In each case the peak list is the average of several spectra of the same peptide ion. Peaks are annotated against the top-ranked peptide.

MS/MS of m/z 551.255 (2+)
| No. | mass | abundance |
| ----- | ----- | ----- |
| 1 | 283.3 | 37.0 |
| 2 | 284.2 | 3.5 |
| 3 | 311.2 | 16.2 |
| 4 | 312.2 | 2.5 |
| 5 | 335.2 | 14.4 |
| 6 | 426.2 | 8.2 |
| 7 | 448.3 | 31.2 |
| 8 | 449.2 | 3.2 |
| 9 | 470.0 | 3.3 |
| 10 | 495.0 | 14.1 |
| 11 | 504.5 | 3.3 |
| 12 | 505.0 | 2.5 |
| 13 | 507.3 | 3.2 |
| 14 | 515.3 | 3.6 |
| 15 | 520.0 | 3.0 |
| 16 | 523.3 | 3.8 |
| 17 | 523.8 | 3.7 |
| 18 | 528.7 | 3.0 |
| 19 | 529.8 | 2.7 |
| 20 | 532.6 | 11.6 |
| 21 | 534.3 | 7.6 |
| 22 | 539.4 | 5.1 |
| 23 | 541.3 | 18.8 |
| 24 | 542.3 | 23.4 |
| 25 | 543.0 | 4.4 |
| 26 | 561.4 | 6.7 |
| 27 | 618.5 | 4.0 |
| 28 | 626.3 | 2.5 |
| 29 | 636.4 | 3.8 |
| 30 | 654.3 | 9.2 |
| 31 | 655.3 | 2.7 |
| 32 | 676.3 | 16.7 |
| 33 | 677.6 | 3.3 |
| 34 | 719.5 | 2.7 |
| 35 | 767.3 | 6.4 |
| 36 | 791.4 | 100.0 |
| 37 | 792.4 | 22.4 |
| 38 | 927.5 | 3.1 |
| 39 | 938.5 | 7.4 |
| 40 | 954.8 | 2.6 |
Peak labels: 335.2 -> y2 +C(+57.02)R, 448.3 -> y3 +L, 561.4 -> y4 +L, 676.3 -> y5 +D, 791.4 -> y6 +D, 938.5 -> y7 +F, 311.2 -> b2 +YF, 426.2 -> b3 +D, 541.3 -> b4 +D, 654.3 -> b5 +L, 767.3 -> b6 +L, 927.5 -> b7 +C(+57.02), 523.3 -> b4-H2O, 636.4 -> b5-H2O, 283.3 -> a2, 626.3 -> a5, 542.3 -> parent-H2O++, 449.2 -> y3 13C, 655.3 -> b5 13C, 792.4 -> y6 13C
Interpretation: YFDDLLC(+57.02)R
Match confidence: very strong, 99%
Monoisotopic mass: 1100.4961 Da
Source protein: TATA-binding protein-associated factor mot1 (mot1, O43065)
Residues: 416-423

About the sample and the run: Source species: Schizosaccharomyces pombe. Fragmentation = CID. Fragment m/z values are accurate only to about 0.5.